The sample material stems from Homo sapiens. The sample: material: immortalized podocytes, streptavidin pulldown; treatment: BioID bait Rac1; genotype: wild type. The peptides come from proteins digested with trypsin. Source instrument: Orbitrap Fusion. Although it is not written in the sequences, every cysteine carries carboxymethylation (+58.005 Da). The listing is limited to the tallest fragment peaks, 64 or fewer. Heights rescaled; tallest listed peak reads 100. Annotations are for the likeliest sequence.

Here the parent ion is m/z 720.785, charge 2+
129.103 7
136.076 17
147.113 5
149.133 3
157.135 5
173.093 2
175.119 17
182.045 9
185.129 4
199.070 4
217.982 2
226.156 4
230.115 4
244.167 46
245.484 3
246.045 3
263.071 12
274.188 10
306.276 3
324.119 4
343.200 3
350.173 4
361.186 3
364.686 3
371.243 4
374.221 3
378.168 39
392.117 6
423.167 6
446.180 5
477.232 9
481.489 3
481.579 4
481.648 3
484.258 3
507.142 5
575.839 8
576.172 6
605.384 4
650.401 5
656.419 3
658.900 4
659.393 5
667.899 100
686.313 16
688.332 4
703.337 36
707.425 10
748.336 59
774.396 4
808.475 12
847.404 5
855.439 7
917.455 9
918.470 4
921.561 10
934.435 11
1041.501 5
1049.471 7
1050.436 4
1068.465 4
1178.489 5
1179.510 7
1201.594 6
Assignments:
ion	m/z
y1	175.119
b2-CH4SO	199.070
b2	263.071
b3	392.117
y3	423.167
b4	507.142
b5-H2O	576.172
y6	748.336
y7	847.404
y8	934.435
y9	1049.471
Proposed peptide: DM[Oxidation]EDSVPLDCSR
Confidence: 99%
Other possibilities: n/a
PTMs: oxidation on M2 | Monoisotopic mass: 1439.5545 Da | Bonds covered: 7 of 11 | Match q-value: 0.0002 | Protein: Vang-like protein 2 (VANGL2, Q9ULK5) | Species: Homo sapiens | Observed mass: 1439.555 Da | Residues whose order the peaks leave open: D1-M2, P7-D9, C10-S11